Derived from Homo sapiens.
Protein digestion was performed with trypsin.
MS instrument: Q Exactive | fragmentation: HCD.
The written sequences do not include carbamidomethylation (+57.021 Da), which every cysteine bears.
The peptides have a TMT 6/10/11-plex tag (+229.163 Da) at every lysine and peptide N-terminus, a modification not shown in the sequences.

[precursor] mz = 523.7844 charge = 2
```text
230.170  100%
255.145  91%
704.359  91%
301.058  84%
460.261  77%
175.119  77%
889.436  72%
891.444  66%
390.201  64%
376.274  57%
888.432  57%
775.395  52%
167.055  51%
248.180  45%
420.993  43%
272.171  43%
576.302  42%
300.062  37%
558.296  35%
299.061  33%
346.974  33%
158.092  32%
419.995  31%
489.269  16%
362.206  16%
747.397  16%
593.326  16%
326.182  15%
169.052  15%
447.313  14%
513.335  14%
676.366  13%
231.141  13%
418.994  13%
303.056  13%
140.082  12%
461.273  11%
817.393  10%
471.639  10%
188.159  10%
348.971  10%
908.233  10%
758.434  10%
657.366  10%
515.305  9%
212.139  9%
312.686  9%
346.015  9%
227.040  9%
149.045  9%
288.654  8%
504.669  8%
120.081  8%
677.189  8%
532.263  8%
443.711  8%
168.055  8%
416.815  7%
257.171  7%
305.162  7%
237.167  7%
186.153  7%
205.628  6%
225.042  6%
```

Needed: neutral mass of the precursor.
Mass (neutral) 1045.554 Da, computed as (m/z − 1.00728) × 2.

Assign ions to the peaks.
y1-NH3 (158.092), y1 (175.119), whole tag (230.170), y2-NH3 (255.145), y2 (272.171), y3-NH3 (326.182), a1 (362.206), b1 (390.201), a2 (461.273), b2 (489.269), y5 (558.296), b3 (576.302), y6 (657.366), a4 (676.366), b4 (704.359), a5 (747.397), b5 (775.395)

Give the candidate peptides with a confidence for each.
- CVSQAPR	very high, 99%

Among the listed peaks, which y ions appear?
y1, y2, y5 and y6.

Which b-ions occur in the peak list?
b1, b2, b3, b4 and b5.